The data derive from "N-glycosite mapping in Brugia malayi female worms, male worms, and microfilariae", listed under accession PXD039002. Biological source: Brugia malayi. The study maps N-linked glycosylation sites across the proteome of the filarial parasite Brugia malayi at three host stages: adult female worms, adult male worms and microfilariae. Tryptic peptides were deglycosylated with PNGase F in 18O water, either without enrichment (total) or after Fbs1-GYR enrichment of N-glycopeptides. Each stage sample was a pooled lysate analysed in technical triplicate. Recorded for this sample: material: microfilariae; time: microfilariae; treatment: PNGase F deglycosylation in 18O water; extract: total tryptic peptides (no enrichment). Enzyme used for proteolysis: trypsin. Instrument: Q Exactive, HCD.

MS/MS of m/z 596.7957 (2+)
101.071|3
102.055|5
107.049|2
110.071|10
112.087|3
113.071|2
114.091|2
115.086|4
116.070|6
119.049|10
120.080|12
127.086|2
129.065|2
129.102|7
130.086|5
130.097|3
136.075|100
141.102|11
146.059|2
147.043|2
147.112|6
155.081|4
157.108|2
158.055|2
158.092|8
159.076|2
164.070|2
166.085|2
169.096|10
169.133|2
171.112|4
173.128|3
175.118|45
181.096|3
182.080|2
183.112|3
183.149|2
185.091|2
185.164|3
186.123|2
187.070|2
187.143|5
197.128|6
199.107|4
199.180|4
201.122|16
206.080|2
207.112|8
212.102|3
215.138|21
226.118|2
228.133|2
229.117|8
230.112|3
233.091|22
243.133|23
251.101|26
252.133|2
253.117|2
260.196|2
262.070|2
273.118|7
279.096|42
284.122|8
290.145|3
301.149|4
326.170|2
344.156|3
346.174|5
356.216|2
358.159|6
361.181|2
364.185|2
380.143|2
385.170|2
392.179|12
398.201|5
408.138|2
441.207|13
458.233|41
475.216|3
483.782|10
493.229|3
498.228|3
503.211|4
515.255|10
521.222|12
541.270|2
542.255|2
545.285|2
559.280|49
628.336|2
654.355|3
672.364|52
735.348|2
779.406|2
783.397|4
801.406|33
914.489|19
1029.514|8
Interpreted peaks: 102.055 Imm-E, 112.087 Imm-R-NH3, 136.075 Imm-Y, 141.102 internal PA-CO, 157.108 y1-H2O, 158.092 y1-NH3, 159.076 internal AD-CO, 169.096 internal PA, 171.112 internal TP-CO, 175.118 y1, 181.096 internal TP-H2O, 187.070 internal AD, 187.143 internal IT-CO, 197.128 internal IT-H2O, 199.107 internal TP, 201.122 internal DL-CO, 215.138 internal IT, 229.117 internal DL, 243.133 internal LE, 251.101 a2, 273.118 y2-NH3, 279.096 b2, 284.122 internal PAD, 290.145 y2, 344.156 y3-NH3, 356.216 internal LEI, 358.159 internal DLE, 361.181 y3, 364.185 a3, 385.170 internal TPAD, 392.179 b3, 441.207 y4-NH3, 458.233 y4, 493.229 a4, 503.211 b4-H2O, 521.222 b4, 541.270 y5-H2O, 542.255 y5-NH3, 559.280 y5, 654.355 y6-H2O, 672.364 y6, 735.348 b6, 783.397 y7-H2O, 801.406 y7, 914.489 y8, 1029.514 y9
Possible identities:
1. YDLEITPADR (99%)
PTMs: none
Calculated monoisotopic mass: 1191.5772 Da
Share of listed intensity explained: 75%
Cleavages seen: 9 of 9
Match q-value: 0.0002
Observed mass: 1191.577 Da